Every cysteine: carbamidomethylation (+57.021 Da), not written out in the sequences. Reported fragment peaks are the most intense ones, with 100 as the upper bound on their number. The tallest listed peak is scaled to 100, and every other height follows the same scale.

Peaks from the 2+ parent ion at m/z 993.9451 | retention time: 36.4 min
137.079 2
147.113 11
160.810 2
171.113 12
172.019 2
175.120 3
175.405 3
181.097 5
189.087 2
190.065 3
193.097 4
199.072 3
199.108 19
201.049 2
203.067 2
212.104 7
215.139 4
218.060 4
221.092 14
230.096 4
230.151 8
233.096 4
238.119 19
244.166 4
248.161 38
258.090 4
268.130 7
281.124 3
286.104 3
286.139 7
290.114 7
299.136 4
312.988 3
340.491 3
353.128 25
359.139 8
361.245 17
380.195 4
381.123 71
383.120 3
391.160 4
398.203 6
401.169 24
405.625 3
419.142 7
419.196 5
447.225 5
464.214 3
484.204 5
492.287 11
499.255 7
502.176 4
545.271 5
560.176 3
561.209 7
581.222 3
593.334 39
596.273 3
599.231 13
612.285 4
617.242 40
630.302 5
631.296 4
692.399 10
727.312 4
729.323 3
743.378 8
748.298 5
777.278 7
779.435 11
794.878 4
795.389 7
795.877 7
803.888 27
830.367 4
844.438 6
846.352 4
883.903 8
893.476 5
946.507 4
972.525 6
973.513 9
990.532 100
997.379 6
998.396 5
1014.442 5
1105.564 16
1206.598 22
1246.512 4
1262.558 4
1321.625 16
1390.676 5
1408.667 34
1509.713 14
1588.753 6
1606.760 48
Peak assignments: 147.113 is y1 +K, 248.161 is y2 +T, 361.245 is y3 +I, 492.287 is y4 +M, 593.334 is y5 +T, 692.399 is y6 +V, 779.435 is y7 +S, 893.476 is y8 +N, 990.532 is y9 +P, 1105.564 is y10 +D, 1206.598 is y11 +T, 1321.625 is y12 +D, 1408.667 is y13 +S, 1509.713 is y14 +T, 1606.760 is y15 +P, 803.888 is y15(2+), 883.903 is y16(2+) +C, 221.092 is b2 +YG, 381.123 is b3 +C, 230.151 is y2-18, 972.525 is y9-18, 973.513 is y9-17, 1588.753 is y15-18, 794.878 is y15-18(2+), 561.209 is b5-18, 193.097 is a2, 353.128 is a3, 171.113 is int PT-28, 181.097 is int PT-18, 189.087 is int TS, 190.065 is int GC-28, 199.108 is int PT, 203.067 is int SD, 212.104 is int PN, 215.139 is int IT, 218.060 is int GC, 230.096 is int CP-28, 233.096 is int TM, 258.090 is int CP, 268.130 is int PTS-18, 281.124 is int PNS-18, 286.139 is int PTS, 299.136 is int PNS, 359.139 is int CPT, 398.203 is int PNSV, 401.169 is int PTSD, 419.142 is int SDTD, 419.196 is int SVTM, 447.225 is int TMIT, 499.255 is int PNSVT, 617.242 is int PTSDTD
Possible peptides: {"YGCPTSDTDPNSVTMITK": "firm"}
Modifications: only the fixed ones | Formula: C82H131N21O32S2 | Calculated mass: 1985.8710 Da | Mass error: +2.3 ppm | Cleavages seen: 16 of 17 | Measured neutral mass: 1985.876 Da

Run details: The peptides result from digestion with trypsin. Fragmentation mode: HCD.